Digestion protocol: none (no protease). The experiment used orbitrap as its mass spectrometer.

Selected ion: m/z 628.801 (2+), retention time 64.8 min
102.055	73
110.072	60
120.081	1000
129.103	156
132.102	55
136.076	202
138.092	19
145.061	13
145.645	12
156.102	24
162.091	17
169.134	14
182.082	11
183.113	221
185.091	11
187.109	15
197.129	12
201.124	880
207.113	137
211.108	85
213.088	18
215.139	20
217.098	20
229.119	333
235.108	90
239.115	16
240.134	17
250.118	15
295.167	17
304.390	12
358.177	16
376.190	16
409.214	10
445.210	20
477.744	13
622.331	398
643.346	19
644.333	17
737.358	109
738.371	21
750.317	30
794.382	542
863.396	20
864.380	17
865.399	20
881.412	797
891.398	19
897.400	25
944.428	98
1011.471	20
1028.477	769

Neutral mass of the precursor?
1255.587 Da; that is (m/z − 1.00728) times 2.

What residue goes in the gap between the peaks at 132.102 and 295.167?
The spacing of 163.065 matches tyrosine (Y), whose residue mass is 163.063.

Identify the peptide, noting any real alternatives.
EVFSGDGRNYL
Chance of being right: 0.99
Close rivals: none in contention

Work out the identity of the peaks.
120.08 -> imm. F | 201.12 -> a2 | 881.41 -> y8 | 1028.48 -> y9 | 794.38 -> y7 | 622.33 -> y5 | 229.12 -> b2 | 136.08 -> imm. Y | 207.11 -> int(FS-CO) | 737.36 -> y6 | 944.43 -> b9-H2O | 235.11 -> int(FS) | 211.11 -> b2-H2O | 102.06 -> a1 | 132.10 -> y1 | 445.21 -> b4-H2O | 217.10 -> int(FS-H2O) | 863.40 -> y8-H2O | 864.38 -> y8-NH3 | 295.17 -> y2 | 358.18 -> b3-H2O | 376.19 -> b3 | 145.06 -> int(SG) | 409.21 -> y3